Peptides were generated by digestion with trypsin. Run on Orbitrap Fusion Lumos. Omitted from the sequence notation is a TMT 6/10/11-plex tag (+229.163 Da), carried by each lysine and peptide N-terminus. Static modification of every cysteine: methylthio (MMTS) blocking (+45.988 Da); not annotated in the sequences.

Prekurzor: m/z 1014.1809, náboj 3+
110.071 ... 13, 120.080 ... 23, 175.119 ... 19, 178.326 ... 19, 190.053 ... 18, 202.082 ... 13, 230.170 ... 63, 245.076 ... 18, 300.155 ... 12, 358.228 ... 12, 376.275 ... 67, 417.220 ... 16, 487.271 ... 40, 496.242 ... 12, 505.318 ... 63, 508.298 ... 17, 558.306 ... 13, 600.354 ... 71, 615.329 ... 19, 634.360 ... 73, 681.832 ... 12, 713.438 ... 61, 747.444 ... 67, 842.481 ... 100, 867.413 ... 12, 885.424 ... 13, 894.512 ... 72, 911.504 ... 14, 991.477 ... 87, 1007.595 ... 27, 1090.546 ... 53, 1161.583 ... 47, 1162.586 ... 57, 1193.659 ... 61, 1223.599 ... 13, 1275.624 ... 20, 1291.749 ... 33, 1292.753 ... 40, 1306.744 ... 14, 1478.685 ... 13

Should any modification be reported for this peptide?
No, none to report.

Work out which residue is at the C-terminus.
Lysine [K].

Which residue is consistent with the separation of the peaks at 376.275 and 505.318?
The difference is 129.043, which corresponds to glutamate (E), residue mass 129.043.

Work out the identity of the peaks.
imm. F	120.080
internal NS	202.082
intact tag	230.170
internal DE	245.076
internal LGE	300.155
b1	358.228
y1	376.275
b2	487.271
y2	505.318
b3	600.354
y3	634.360
b4	713.438
y4	747.444
b5	842.481
y5	894.512
b6	991.477
y6	1007.595
b7	1090.546
b8	1161.583
b8 M+1	1162.586
y8	1193.659
b9	1275.624
y9	1306.744

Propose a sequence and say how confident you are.
QELIECVANSDEQLGELFLEEK [0.99]

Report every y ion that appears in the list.
y1, y2, y3, y4, y5, y6, y8 and y9.

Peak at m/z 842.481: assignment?
mz=842.481; ion=b5; description=the first 5 residues (QELIE), charge 1+